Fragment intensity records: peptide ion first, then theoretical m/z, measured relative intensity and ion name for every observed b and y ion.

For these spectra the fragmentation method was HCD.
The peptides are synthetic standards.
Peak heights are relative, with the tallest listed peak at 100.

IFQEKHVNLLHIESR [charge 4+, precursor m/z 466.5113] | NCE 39
175.119:30 = y1
252.642:1 = y4(2+)
261.160:5 = b2
262.151:68 = y2
321.172:51 = y5(2+)
377.714:5 = y6(2+)
389.218:1 = b3
391.194:45 = y3
406.563:5 = y10(3+)
434.256:2 = y7(2+)
491.277:8 = y8(2+)
498.767:6 = b8(2+)
504.278:85 = y4
540.812:5 = y9(2+)
583.985:3 = y14(3+)
609.341:19 = y10(2+)
641.337:100 = y5
673.389:5 = y11(2+)
754.421:33 = y6
867.505:12 = y7
981.548:30 = y8
996.526:3 = b8
1080.616:17 = y9
1109.610:2 = b9
1217.675:3 = y10

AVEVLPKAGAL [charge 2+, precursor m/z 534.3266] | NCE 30
132.102:6 = y1
171.113:38 = b2
203.139:2 = y2
278.676:8 = y6(2+)
300.155:36 = b3
335.218:4 = y7(2+)
399.224:22 = b4
459.293:5 = y5
512.308:3 = b5
556.345:100 = y6
669.429:33 = y7
768.498:17 = y8
897.540:22 = y9
936.551:1 = b10

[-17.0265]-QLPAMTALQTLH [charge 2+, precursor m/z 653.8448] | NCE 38
156.077:96 = y1
225.123:5 = b2
269.161:28 = y2
322.176:100 = b3
370.208:32 = y3
393.213:47 = b4
498.267:15 = y4
524.254:4 = b5
611.351:17 = y5
682.388:20 = y6
783.436:25 = y7
914.476:12 = y8
985.514:10 = y9

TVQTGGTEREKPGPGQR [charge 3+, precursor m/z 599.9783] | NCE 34
175.119:3 = y1
201.123:14 = b2
306.167:6 = y6(2+)
329.182:4 = b3
457.252:3 = y4
512.786:4 = y9(2+)
514.273:3 = y5
577.307:1 = y10(2+)
594.304:2 = b11(2+)
611.326:15 = y6
627.831:1 = y11(2+)
656.342:5 = y12(2+)
684.853:35 = y13(2+)
735.376:67 = y14(2+)
739.421:2 = y7
799.406:100 = y15(2+)
848.940:3 = y16(2+)
1187.601:1 = b11

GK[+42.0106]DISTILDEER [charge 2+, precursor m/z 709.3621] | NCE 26
175.119:4 = y1
228.134:48 = b2
304.162:4 = y2
343.161:75 = b3
433.204:8 = y3
456.245:17 = b4
543.277:7 = b5
548.231:19 = y4
644.325:3 = b6
661.315:35 = y5
774.399:25 = y6
875.447:32 = y7
962.479:100 = y8
1075.563:39 = y9
1190.590:70 = y10

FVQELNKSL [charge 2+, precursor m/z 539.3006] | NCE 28
132.102:19 = y1
247.144:81 = b2
287.682:4 = y5(2+)
347.229:23 = y3
375.203:32 = b3
416.232:38 = y7(2+)
430.237:4 = b7(2+)
461.272:41 = y4
465.766:11 = y8(2+)
473.753:6 = b8(2+)
504.245:21 = b4
574.356:37 = y5
617.329:10 = b5
703.398:56 = y6
731.372:6 = b6
831.457:100 = y7
859.467:4 = b7
930.525:14 = y8
946.499:13 = b8

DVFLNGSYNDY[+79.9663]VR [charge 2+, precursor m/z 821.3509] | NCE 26
175.119:6 = y1
215.103:38 = b2
362.171:87 = b3
475.255:21 = b4
517.217:7 = y3
584.227:18 = y9(2+)
632.244:24 = y4
640.769:26 = y10(2+)
714.303:45 = y11(2+)
746.287:29 = y5
909.350:39 = y6
996.382:24 = y7
1053.404:100 = y8
1167.447:94 = y9
1280.531:23 = y10
1427.599:6 = y11

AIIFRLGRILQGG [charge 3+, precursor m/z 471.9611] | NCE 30
133.061:34 = y2
185.128:9 = b2
261.119:5 = y3
464.298:18 = b8(2+)
520.840:22 = b9(2+)
558.835:11 = y10(2+)
577.382:60 = b10(2+)
601.382:47 = b5
615.378:100 = y11(2+)
641.411:70 = b11(2+)
669.922:9 = b12(2+)
671.919:4 = y12(2+)
700.410:31 = y7
813.494:53 = y8

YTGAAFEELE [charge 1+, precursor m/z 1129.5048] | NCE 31
148.060:28 = y1
261.145:42 = y2
265.118:31 = b2
322.140:70 = b3
393.177:62 = b4
464.214:100 = b5
611.282:47 = b6
740.325:26 = b7
869.368:43 = b8

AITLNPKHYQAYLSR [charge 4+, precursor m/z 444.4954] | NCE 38
175.119:38 = y1
185.128:18 = b2
262.151:20 = y2
375.235:37 = y3
421.560:2 = y10(3+)
519.262:69 = y8(2+)
538.298:40 = y4
583.309:19 = y9(2+)
583.819:10 = b10(2+)
609.336:71 = y5
631.836:42 = y10(2+)
688.857:11 = y11(2+)
737.394:53 = y6
745.399:2 = y12(2+)
795.923:2 = y13(2+)
900.457:100 = y7
1037.516:90 = y8
1165.611:13 = y9
1262.664:7 = y10

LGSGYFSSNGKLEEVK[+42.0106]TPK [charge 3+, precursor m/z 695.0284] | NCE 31
147.113:28 = y1
171.113:37 = b2
244.166:56 = y2
258.145:9 = b3
345.213:18 = y3
515.319:9 = y4
557.329:8 = y9(2+)
686.378:22 = y12(2+)
729.894:63 = y13(2+)
743.430:21 = y6
803.428:100 = y14(2+)
872.472:29 = y7
884.959:29 = y15(2+)
913.470:34 = y16(2+)
956.986:40 = y17(2+)
985.497:83 = y18(2+)
1170.673:7 = y10
1458.780:6 = y13

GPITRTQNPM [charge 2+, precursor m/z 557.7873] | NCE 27
155.081:10 = b2
247.111:100 = y2
268.166:3 = b3
361.154:6 = y3
434.735:5 = b8(2+)
483.262:9 = b9(2+)
489.213:2 = y4
626.362:3 = b6
746.361:8 = y6
754.421:17 = b7
847.409:24 = y7
868.464:92 = b8
960.493:10 = y8